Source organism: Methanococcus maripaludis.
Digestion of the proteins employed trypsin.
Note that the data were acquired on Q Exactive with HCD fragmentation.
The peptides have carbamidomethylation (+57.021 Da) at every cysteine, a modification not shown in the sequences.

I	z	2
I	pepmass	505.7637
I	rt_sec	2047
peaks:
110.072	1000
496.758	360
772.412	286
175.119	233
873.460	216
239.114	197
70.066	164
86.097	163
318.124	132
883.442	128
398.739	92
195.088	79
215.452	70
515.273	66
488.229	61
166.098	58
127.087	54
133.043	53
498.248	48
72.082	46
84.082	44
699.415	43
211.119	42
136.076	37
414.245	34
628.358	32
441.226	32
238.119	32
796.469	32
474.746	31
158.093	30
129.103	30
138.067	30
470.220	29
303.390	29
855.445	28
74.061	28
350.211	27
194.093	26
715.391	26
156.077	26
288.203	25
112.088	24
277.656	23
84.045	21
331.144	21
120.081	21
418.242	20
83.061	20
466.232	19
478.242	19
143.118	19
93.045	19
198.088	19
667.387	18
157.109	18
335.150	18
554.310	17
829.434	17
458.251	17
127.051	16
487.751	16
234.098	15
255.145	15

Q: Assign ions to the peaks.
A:
mz,ion
175.119,y1
458.251,y3
515.273,y4
628.358,y5
715.391,y6
772.412,y7
873.460,y8
239.114,b2
157.109,y1-H2O
158.093,y1-NH3
441.226,y3-NH3
498.248,y4-NH3
855.445,y8-H2O
478.242,b5-H2O
211.119,a2
496.758,p-H2O^2+
70.066,P immonium
74.061,T immonium
86.097,L/I immonium
110.072,H immonium
112.088,R-NH3 immonium

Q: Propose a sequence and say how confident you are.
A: {"HTGSIGPWR": "99%"}

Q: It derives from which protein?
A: Large ribosomal subunit protein uL3 (rpl3, Q6LX10), residues 230 to 238.

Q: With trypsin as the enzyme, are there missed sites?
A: No missed cleavages.

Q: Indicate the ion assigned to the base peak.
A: Ion: H immonium. m/z: 110.072. Corresponds to the immonium ion of histidine.